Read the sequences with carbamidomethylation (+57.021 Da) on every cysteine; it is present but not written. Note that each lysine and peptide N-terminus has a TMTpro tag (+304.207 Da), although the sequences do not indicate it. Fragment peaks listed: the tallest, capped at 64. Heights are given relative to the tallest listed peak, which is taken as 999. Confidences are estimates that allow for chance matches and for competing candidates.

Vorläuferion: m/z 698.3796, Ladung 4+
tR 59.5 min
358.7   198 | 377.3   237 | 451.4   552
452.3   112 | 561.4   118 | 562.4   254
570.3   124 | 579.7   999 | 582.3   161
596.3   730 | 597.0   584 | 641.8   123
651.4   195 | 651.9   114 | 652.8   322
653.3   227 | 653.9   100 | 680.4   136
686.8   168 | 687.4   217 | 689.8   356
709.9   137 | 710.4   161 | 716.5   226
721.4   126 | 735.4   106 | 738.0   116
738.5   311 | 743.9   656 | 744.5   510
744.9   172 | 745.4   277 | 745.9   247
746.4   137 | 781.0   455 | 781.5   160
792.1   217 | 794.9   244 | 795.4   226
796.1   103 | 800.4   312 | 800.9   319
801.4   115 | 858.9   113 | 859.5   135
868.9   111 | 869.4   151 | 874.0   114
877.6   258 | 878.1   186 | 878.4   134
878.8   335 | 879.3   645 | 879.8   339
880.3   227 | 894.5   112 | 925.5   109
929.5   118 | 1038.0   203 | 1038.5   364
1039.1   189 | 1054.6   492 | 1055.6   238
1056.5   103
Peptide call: ITTTFGEHLNAVQASAEHQK
Confidence in the match: very high
Other candidates: -
Elemental formula: C110[13C]14H198N30[15N]4O38 | Calculated mass: 2789.4957 Da | Matched intensity: 43% | Backbone bonds with an ion: 11 of 19 | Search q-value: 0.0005 | Protein's organism: Homo sapiens | Observed mass: 2789.489 Da
Peak labels:
451.4  y1
452.3  y1 isotope
561.4  y2-H2O
562.4  y2-NH3
579.7  y13+++ or y2
596.3  b8++
652.8  b9++
686.8  y10++
709.9  b10++
716.5  y3
721.4  b4
743.9  y11++
781.0  b19+++
794.9  b12++
800.9  y12++
858.9  b13++
868.9  y13++
894.5  b14++
925.5  b6
1038.5  b17++
1054.6  b7
1055.6  b7 isotope

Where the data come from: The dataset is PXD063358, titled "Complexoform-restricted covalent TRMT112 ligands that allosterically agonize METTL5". Sample origin: Homo sapiens. Sample details: strain: Ramos; material: cells; extract: streptavidin enrichment of probe-labelled proteins (protein-directed ABPP); method: TMT multiplex, MS3, Orbitrap; multiplexed conditions: DMSO or competitors FWG-1A, FWG-1B, FWG-2A, FWG-2B (50 µM, 3 h) followed by alkyne probes FWG-3A, FWG-3B, FWG-4A, FWG-4B (10 µM, 1 h); fraction: 08. The protein sample was treated with trypsin for digestion. Note that fragmentation was by CID. Fragment masses are of low resolution, good to about 0.5 m/z.